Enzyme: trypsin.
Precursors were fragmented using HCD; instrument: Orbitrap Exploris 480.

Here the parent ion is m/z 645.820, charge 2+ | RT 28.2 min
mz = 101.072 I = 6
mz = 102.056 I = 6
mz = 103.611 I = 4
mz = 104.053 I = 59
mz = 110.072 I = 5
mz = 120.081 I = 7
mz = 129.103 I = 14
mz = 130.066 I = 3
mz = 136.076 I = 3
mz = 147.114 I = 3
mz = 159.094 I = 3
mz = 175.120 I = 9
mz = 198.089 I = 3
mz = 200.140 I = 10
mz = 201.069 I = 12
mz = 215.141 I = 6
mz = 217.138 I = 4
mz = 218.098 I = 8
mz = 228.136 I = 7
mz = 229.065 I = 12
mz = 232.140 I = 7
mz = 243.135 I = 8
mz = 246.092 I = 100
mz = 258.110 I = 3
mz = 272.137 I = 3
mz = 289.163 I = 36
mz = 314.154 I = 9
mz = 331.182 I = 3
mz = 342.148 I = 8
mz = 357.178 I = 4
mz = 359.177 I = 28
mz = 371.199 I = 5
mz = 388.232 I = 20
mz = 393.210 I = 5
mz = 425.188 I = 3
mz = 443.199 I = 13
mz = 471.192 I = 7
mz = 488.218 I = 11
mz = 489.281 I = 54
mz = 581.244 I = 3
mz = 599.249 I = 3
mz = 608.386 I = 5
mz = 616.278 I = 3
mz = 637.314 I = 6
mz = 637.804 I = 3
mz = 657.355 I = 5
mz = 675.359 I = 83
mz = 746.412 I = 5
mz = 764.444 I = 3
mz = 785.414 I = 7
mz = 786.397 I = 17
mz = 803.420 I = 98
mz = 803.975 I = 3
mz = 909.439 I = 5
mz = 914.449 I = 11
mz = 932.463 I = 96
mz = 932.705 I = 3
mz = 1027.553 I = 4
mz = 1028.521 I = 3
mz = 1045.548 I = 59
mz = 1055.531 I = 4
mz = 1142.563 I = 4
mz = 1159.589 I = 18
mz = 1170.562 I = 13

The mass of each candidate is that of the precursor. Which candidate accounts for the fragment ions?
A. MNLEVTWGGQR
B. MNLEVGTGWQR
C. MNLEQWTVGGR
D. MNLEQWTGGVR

C, that is, MNLEQWTVGGR.

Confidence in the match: confident, 99%
Annotated peaks: imm Q at 101.072 | imm E at 102.056 | imm M at 104.053 | imm W at 159.094 | y1 at 175.120 | int NL-28 at 200.140 | int LE-28 at 215.141 | a2 at 218.098 | int NL at 228.136 | b2-17 at 229.065 | y2 at 232.140 | int LE at 243.135 | b2 at 246.092 | int EQ at 258.110 | y3-17 at 272.137 | y3 at 289.163 | a3 at 331.182 | b3-17 at 342.148 | int NLE at 357.178 | b3 at 359.177 | y4 at 388.232 | y7-18(2+) at 393.210 | b4-17 at 471.192 | b4 at 488.218 | y5 at 489.281 | b5-17 at 599.249 | b5 at 616.278 | y6-18 at 657.355 | y6 at 675.359 | y7-18 at 785.414 | y7-17 at 786.397 | y7 at 803.420 | y8-18 at 914.449 | y8 at 932.463 | y9-17 at 1028.521 | y9 at 1045.548 | y10-17 at 1142.563 | y10 at 1159.589